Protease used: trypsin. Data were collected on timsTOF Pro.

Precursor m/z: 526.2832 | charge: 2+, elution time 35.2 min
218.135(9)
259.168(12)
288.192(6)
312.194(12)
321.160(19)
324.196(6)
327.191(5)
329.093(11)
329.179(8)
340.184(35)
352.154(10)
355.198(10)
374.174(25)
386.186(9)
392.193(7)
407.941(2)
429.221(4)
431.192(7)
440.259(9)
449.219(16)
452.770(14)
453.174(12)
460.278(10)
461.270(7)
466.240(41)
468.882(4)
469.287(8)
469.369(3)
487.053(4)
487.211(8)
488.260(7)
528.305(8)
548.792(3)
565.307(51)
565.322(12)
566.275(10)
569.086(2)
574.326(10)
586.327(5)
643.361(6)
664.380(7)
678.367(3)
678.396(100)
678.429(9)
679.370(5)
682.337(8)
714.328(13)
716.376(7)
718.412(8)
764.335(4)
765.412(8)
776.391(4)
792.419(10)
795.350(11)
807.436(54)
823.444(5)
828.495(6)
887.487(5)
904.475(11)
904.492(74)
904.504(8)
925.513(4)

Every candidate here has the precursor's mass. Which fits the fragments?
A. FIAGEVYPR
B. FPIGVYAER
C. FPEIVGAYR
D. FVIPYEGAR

C = FPEIVGAYR.

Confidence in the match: 0.99
Ion assignments: 466.240 = y4; 565.307 = y5; 678.396 = y6; 807.436 = y7; 904.492 = y8; 374.174 = b3; 586.327 = b5; 321.160 = y2-NH3; 392.193 = y3-NH3; 449.219 = y4-NH3